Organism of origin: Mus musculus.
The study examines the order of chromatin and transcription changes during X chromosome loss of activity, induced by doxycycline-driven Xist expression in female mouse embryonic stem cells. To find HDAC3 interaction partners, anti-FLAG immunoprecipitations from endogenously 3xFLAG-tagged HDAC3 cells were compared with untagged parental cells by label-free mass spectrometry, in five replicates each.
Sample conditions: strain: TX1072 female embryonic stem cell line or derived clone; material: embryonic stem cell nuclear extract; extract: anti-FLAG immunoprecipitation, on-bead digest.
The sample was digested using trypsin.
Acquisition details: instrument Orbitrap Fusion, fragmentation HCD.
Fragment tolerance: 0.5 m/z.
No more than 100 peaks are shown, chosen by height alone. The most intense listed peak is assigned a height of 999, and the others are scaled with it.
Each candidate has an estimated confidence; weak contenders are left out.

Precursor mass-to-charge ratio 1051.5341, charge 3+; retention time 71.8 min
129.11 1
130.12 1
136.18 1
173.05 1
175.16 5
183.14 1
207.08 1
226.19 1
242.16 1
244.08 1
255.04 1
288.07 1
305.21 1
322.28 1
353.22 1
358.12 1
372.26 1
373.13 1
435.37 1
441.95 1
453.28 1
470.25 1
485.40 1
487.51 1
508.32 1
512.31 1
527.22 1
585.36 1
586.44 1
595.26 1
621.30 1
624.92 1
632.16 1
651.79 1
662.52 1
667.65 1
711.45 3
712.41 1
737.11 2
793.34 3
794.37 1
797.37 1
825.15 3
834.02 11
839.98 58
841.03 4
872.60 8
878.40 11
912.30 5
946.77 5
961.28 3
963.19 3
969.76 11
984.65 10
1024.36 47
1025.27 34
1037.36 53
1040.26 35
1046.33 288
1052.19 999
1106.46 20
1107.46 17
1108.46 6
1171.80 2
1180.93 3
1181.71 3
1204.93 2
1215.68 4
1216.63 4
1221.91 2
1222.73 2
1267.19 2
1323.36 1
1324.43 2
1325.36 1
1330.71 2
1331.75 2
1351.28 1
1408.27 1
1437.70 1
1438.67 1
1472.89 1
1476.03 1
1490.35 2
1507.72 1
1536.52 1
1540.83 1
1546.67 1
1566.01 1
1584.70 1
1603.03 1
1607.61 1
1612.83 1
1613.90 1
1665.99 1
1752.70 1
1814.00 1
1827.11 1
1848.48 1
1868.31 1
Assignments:
  1024.36 y(16)^2
  1106.46 b(10)
  834.02 b(15)^2
  969.76 b(17)^2 +RD
  872.60 b(8)-H2O
  1107.46 b(10) iso1
Suggested sequence: SFGTEDRPTDRPIPPRDEVFEYIIFR
Estimated confidence: probable
Calculated monoisotopic mass: 3151.5727 Da
Precursor error: +2.5 ppm
Share of listed intensity explained: 7%
Backbone bonds with an ion: 3 of 25
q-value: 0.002
Protein: Protein LSM14 homolog A (Lsm14a, Q8K2F8)
Neutral mass: 3151.580 Da
Residues whose order the peaks leave open: S1-D10, R11-P15, R16-D17, E18-R26